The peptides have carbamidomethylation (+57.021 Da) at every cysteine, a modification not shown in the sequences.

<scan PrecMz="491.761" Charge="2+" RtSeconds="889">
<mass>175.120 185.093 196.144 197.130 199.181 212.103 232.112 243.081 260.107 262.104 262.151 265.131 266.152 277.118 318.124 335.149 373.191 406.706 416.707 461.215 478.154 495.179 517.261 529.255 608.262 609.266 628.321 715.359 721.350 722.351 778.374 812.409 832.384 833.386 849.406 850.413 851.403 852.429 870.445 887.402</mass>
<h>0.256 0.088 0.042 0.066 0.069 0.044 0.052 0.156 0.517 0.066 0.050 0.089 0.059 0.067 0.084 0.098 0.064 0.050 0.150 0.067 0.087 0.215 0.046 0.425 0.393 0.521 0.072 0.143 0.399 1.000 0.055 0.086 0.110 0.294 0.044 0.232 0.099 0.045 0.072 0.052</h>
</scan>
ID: GIPSVPPCR
Confidence: confident, 99%
Could also be: none found
Mods: only the fixed ones; Formula: C42H71N13O12S; Share of listed intensity explained: 20%; Order taken from the database: G1-I2
Fragment annotation:
175.120: y1
265.131: y4++
318.124: y2-NH3
335.149: y2
406.706: y7++
529.255: y4
628.321: y5
715.359: y6
812.409: y7
Apparently also in the isolation window: MQIICCR (2+, m/z 490.73): b2 260.107, b3 373.191, y3 495.179, y4 608.262, y5 721.350, y6 849.406

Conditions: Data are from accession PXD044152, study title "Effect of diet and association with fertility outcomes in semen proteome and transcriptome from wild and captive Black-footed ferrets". This one is from Mustela nigripes. Semen pellets lysed in RIPA buffer with protease/phosphatase inhibitors; S-Trap tryptic digestion; C18 nanoLC (60 min) on Orbitrap Exploris 480, data-dependent top-30 HCD acquisition; label-free quantification with MSFragger/IonQuant. The sample: material: semen (pooled by diet group); method: C18 nanoLC 60 min, Orbitrap Exploris 480, data-dependent acquisition. Proteins were proteolysed with trypsin.